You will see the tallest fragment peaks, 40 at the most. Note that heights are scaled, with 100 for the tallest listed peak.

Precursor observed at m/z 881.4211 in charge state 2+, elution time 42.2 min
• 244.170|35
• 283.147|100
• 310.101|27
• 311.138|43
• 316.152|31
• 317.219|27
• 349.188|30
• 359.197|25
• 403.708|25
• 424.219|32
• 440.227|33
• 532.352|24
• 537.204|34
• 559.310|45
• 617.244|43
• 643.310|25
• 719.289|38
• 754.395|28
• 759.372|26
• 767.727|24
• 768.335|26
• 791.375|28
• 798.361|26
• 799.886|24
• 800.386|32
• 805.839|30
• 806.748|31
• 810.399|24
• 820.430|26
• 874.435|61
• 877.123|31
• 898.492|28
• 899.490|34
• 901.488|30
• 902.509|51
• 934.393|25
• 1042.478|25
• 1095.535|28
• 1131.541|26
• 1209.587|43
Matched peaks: 244.170 -> y2 | 283.147 -> a2 | 311.138 -> b2 | 316.152 -> internal SLD | 359.197 -> y3 | 424.219 -> b3 | 559.310 -> y5 | 791.375 -> y13-NH3^2 | 799.886 -> y13^2 | 800.386 -> y13^2 iso1 | 1095.535 -> y9 | 1209.587 -> y10
Match: YFLENEMLYSLDPK, 0.99
Theoretical neutral mass: 1760.8331 Da; Bonds covered: 8 of 13; Precursor neutral mass: 1760.828 Da; Residues the ladder does not order: E6-Y9, S10-L11, P13-K14

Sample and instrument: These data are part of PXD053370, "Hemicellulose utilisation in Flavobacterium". Species sampled: Flavobacterium sp. F52. The sample: strain: DSM2064 (UW101); material: whole cells; medium: minimal A medium with xyloglucan. Enzymatic digestion was performed using trypsin. Acquisition was done on Orbitrap Fusion.